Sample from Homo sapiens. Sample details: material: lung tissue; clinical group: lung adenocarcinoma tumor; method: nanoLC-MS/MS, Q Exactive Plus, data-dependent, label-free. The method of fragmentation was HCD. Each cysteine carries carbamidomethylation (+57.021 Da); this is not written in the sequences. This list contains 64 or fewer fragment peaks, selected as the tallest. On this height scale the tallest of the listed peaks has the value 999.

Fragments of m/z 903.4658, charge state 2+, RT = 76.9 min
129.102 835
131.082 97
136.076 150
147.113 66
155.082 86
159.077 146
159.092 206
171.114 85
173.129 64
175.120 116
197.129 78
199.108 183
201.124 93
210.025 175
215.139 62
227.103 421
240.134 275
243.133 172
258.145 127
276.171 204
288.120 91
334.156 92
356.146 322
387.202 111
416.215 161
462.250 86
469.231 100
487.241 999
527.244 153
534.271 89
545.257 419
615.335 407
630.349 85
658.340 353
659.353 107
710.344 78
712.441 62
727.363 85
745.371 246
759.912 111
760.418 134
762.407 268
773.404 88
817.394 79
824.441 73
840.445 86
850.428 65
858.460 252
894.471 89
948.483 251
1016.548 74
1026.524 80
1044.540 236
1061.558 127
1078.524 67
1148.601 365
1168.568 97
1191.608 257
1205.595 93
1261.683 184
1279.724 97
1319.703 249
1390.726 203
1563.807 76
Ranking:
* SAEKEISLWFKPEEL 0.99
Formula: C84H128N18O26; Calculated monoisotopic mass: 1804.9247 Da; Protein match: Nucleoside diphosphate kinase B (NME2, P22392); Location: 125-139; Taxon: Homo sapiens; Neutral mass: 1804.917 Da; Residues whose order the peaks leave open: S1-A2, P12-E13, E14-L15
Explained peaks:
* 131.082 = a2
* 159.077 = b2
* 159.092 = imm W
* 173.129 = int IS-CO
* 199.108 = int PE-CO
* 201.124 = int IS
* 227.103 = int PE
* 240.134 = int EK-H2O
* 243.133 = y2-H2O
* 258.145 = int EK
* 276.171 = int FK
* 288.120 = b3
* 334.156 = int WF
* 356.146 = int PEE
* 387.202 = int SLW
* 416.215 = b4
* 462.250 = int WFK
* 469.231 = y4-H2O
* 487.241 = y4
* 527.244 = b5-H2O
* 534.271 = int SLWF
* 545.257 = b5
* 615.335 = y5
* 630.349 = a6
* 658.340 = b6
* 727.363 = b7-H2O
* 745.371 = b7
* 759.912 = y12++
* 760.418 = y12++ 13C
* 762.407 = y6
* 773.404 = b13++
* 824.441 = y13++
* 840.445 = b8-H2O
* 858.460 = b8
* 894.471 = prec-H2O++
* 948.483 = y7
* 1016.548 = a9
* 1026.524 = b9-H2O
* 1044.540 = b9
* 1061.558 = y8
* 1148.601 = y9
* 1191.608 = b10
* 1261.683 = y10
* 1319.703 = b11
* 1390.726 = y11